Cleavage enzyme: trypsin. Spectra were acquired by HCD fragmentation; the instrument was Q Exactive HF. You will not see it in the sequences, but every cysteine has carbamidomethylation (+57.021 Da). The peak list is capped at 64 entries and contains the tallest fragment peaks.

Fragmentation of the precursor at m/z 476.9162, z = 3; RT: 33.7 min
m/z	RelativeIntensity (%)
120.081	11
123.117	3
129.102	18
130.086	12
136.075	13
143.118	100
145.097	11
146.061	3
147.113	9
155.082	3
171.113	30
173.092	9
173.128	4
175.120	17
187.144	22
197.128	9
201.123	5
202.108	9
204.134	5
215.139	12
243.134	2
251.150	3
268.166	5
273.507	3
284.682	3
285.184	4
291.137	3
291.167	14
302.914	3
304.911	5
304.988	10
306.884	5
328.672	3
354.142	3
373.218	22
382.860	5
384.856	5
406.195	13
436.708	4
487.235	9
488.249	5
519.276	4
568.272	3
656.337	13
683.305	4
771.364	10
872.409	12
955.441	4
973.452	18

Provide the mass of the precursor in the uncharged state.
(m/z − 1.00728) × 3 = 1427.727 Da.

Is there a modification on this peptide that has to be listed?
Negative.

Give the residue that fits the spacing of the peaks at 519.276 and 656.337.
A difference of 137.061 is observed; it matches histidine (H), residue mass 137.059.

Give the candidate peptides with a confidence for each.
GIATLTTDHIDGSK (99%)

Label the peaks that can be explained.
147.113: y1 +K, 291.167: y3 +GS, 406.195: y4 +D, 519.276: y5 +I, 656.337: y6 +H, 328.672: y6^2, 771.364: y7 +D, 872.409: y8 +T, 436.708: y8^2, 973.452: y9 +T, 487.235: y9^2, 171.113: b2 +GI, 129.102: y1-H2O, 130.086: y1-NH3, 955.441: y9-H2O, 143.118: a2, 145.097: internal AT-CO, 155.082: internal AT-H2O, 173.092: internal AT, 187.144: internal TL-CO, 197.128: internal TL-H2O, 215.139: internal TL, 251.150: internal HI, 354.142: internal TDH

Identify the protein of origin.
Dirigent protein 14 (DIR14, Q9T019), residues 156 to 169 (other genes whose proteins hold it: 2).

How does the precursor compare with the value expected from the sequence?
The m/z should be 476.9158 in theory, so the error is +0.8 ppm.

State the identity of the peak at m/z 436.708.
The ion observed at m/z 436.708 is y8^2. It represents the last 8 residues (TDHIDGSK), charge 2+.

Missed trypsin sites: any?
Zero.